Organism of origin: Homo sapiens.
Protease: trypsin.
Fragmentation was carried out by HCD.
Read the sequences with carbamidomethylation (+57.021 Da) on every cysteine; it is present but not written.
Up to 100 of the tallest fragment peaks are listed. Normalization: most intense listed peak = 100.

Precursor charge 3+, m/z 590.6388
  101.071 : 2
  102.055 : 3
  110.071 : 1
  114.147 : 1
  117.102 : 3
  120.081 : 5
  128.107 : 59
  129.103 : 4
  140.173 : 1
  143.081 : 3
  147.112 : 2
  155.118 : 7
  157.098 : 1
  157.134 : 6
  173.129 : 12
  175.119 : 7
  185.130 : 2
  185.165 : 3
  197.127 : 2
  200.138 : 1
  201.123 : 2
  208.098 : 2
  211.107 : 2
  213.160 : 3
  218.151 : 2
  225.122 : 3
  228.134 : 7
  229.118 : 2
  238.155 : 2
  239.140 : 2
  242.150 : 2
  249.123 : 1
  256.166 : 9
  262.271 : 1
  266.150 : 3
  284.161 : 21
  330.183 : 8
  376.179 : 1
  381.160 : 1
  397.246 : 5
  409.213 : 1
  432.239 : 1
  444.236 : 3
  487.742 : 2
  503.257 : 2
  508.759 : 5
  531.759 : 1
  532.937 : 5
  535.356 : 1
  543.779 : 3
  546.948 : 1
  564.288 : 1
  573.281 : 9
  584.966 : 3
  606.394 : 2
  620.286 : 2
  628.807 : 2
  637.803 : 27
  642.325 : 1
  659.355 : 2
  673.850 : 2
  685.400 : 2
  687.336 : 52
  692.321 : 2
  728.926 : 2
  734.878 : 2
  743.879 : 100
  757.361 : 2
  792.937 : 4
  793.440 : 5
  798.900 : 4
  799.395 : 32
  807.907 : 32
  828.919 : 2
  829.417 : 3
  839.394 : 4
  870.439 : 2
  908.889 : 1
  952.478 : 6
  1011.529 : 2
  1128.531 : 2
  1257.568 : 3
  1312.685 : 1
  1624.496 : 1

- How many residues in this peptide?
  14 residues.

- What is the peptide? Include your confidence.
  [Acetyl]-IQLVEEELDRAQER (0.99)

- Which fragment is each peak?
  immonium Q 101.07; immonium E 102.06; a1 128.11; y1 175.12; internal LV-CO 185.17; internal VE-CO 201.12; y3-NH3++ 208.10; internal VE-H2O 211.11; internal LV 213.16; internal VE 229.12; internal QL 242.15; a2 256.17; b2-H2O 266.15; b2 284.16; y5++ 330.18; b3 397.25; y7++ 444.24; y4 503.26; y8++ 508.76; y9++ 573.28; precursor-NH3+++ 584.97; y10++ 637.80; y5-NH3 642.33; y5 659.36; y11++ 687.34; y12-H2O++ 734.88; y12++ 743.88; y6-NH3 757.36; y13-H2O++ 798.90; y13-NH3++ 799.40; y13++ 807.91; y7-NH3 870.44; y9-NH3 1128.53; y10-NH3 1257.57